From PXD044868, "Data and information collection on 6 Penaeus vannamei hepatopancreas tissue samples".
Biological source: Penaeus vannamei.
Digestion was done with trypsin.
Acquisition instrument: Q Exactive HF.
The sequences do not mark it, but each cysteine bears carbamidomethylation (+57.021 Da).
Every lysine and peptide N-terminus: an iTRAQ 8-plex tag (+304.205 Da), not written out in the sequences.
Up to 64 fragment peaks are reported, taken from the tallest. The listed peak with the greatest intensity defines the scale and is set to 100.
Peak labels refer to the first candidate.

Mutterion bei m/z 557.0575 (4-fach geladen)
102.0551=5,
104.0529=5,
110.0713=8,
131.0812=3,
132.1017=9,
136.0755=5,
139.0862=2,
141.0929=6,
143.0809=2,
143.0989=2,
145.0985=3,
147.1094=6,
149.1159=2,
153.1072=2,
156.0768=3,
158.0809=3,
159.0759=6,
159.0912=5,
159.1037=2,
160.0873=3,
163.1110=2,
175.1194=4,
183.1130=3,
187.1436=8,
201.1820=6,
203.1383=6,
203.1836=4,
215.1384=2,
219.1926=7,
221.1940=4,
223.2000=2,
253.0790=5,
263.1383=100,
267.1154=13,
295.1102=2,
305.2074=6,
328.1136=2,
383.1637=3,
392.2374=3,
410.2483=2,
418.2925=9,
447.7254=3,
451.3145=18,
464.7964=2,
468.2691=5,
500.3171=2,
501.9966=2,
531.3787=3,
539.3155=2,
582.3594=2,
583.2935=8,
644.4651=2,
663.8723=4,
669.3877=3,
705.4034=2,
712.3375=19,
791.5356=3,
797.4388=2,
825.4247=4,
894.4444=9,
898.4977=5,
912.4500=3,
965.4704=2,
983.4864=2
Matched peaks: 451.3145 = y1+ +K, 582.3594 = y2+ +M, 669.3877 = y3+ +S, 418.2925 = b1+ +L, 531.3787 = b2+ +I, 644.4651 = b3+ +L, 791.5356 = b4+ +F, 464.7964 = b5++ +H, 500.3171 = b6++ +A, 663.8723 = b9++ +PDD, 705.4034 = b10-H2O++, 102.0551 = imm(E), 104.0529 = imm(M), 110.0713 = imm(H)
Hits: {"LILFHAPDDTESMK": 0.99}
Cleavages seen: 10 of 13 | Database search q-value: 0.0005 | From protein: Endoplasmic reticulum resident protein 44 (C7M84_002012, A0A423TS36) | Organism: Penaeus vannamei | Observed mass: 2224.201 Da